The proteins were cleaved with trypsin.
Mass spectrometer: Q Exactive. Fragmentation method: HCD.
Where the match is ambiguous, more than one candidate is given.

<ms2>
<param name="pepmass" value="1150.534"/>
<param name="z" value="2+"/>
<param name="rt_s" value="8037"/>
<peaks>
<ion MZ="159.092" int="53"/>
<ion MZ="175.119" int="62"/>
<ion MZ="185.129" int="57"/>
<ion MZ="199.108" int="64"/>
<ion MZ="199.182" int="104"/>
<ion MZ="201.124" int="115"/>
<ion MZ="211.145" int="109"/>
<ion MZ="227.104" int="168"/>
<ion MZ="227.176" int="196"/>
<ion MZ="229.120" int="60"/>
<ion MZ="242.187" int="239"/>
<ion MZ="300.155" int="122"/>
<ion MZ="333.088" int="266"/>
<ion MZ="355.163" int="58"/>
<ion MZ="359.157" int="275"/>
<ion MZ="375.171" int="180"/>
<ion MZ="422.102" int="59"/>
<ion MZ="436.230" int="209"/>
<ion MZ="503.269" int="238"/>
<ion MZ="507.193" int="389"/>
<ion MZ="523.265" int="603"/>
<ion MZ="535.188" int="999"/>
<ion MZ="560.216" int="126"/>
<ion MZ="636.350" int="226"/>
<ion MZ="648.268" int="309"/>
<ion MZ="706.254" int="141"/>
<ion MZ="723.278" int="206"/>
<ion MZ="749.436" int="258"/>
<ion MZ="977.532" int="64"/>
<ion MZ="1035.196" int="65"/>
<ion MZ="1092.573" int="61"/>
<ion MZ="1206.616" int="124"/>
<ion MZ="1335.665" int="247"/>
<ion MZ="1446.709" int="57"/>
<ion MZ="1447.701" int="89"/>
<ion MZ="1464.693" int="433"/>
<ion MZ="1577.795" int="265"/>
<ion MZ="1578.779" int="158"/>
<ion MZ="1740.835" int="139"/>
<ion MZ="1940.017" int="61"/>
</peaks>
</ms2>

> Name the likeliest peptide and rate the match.
DGC[+57.0215]LNYIEENDEVLISGFGR
Probability: 99%

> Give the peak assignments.
175.119: y1 | 199.182: internal-LI-CO | 201.124: internal-IS | 227.176: internal-LI | 229.120: internal-EV | 333.088: b3 | 436.230: y4 | 523.265: y5 | 560.216: b5 | 636.350: y6 | 706.254: b6-NH3 | 723.278: b6 | 749.436: y7 | 977.532: y9 | 1092.573: y10 | 1206.616: y11 | 1335.665: y12 | 1446.709: y13-H2O | 1447.701: y13-H2O M+1 | 1464.693: y13 | 1577.795: y14 | 1740.835: y15